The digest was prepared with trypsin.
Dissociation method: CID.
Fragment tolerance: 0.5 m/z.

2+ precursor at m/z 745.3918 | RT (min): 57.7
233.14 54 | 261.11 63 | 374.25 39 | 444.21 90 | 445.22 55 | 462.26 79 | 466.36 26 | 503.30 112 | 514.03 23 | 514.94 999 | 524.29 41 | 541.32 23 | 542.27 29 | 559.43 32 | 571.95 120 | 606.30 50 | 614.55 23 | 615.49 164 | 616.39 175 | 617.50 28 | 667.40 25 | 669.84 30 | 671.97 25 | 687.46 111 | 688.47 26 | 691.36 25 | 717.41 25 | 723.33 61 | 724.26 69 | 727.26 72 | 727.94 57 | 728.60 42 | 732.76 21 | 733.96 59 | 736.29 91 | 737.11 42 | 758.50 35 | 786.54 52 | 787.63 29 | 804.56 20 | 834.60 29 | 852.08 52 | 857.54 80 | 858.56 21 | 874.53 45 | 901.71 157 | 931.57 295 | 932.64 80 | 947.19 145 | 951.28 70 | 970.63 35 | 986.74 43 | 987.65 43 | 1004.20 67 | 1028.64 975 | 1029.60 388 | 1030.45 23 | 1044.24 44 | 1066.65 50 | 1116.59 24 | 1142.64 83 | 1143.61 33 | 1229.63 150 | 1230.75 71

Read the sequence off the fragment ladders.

The precursor ion at m/z 745.3918 carries charge 2+, so its neutral mass is 1488.769 Da.

For the y series, read from the C-terminus and start from water plus a proton (19.018):
y? 374.25: +355.23 = residues not identified by this step
y? 503.30: +129.05 = E
y? 616.39: +113.09 = L/I
y? 687.46: +71.07 = A
y? 834.60: +147.14 = F
y? 931.57: +96.97 = P
y? 1028.64: +97.07 = P
y? 1142.64: +114.00 = N
y? 1229.63: +86.99 = S
From the final y ion to the full peptide (MH+): 260.15 = a gap that could be E + M, or F + L/I, or L/I + M(+15.99), or P + Y

b ladder as read from the N-terminus, with a proton (1.007) as the base:
b2 261.11: +260.10 = a gap that could be E + M, or F + L/I, or L/I + M(+15.99), or P + Y
b4 462.26: +201.15 = a gap that could be N + S
b5 559.43: +97.17 = P
b? 874.53: +315.10 = a gap that could be E + W
b? 1116.59: +242.06 = a gap that could be E + L/I, or K/Q + N
End of the b ladder to MH+ - H2O: 355.18 = residues not identified by this step

Result: <gap 260.10>SNPPFALE<gap 355.23>, incomplete where a mass is shown. L = Leu or Ile.

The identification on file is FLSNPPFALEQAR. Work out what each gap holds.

260.10 = FL (calculated 260.152)
355.23 = QAR (calculated 355.197)
The whole peptide comes to 1488.773 Da, against 1488.769 measured.

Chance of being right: 99%
Explained peaks:
a2 233.14
b2 261.11
y3 374.25
b4-H2O 444.21
b4 462.26
y8++ 466.36
y4 503.30
y9++ 514.94
b5-H2O 541.32
b5-NH3 542.27
b5 559.43
y10++ 571.95
y11++ 615.49
y5 616.39
y5 isotope 617.50
y12++ 671.97
y6 687.46
y6 isotope 688.47
parent-H2O++ 736.29
y7 834.60
b8-NH3 857.54
b8-NH3 isotope 858.56
b8 874.53
y8 931.57
y8 isotope 932.64
b9-NH3 970.63
y9 1028.64
y9 isotope 1029.60
b10 1116.59
y10 1142.64
y10 isotope 1143.61
y11 1229.63
y11 isotope 1230.75